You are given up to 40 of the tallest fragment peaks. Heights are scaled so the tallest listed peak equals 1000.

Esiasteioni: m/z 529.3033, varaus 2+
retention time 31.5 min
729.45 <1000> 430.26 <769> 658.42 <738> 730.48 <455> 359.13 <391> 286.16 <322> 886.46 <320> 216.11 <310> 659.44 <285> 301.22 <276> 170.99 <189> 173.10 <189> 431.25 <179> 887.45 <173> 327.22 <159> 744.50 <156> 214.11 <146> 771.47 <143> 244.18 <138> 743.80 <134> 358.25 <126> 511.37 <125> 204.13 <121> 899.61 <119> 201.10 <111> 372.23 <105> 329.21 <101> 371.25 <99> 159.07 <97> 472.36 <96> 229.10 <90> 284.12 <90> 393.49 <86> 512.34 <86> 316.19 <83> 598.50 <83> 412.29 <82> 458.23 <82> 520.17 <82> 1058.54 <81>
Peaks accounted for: 359.13: y(3) +IAR, 472.36: y(4) +I, 658.42: y(6) +GE, 729.45: y(7) +A, 899.61: y(9) +GI, 159.07: b(2) +TG, 216.11: b(3) +G, 329.21: b(4) +I, 229.10: y(2)-NH3, 372.23: a(5), 301.22: a(4) or y(5)²⁺, 520.17: precursor-H2O²⁺, 659.44: y(6)+i, 730.48: y(7)+i
Potential peptides:
1. TGGIAGEIIAR (near certain)
Mods: none
Formula: C45H80N14O15
Calculated monoisotopic mass: 1056.5928 Da
Precursor error: -0.7 ppm
Bonds covered: 6 of 10
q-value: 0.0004
Observed mass: 1056.592 Da
Stretches of unproven order: T1-G2, G6-E7, I9-R11

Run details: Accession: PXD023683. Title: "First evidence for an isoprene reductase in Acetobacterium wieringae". The sample: organism: enrichment culture (Acetobacterium wieringae and Comamonas sp.); material: cells; medium: H2/bicarbonate minimal medium; treatment: no isoprene; time: 10 days. Protein cleavage by trypsin. Acquisition details: instrument Orbitrap Fusion Lumos, fragmentation HCD. Expect fragment mass errors of up to 0.5 m/z.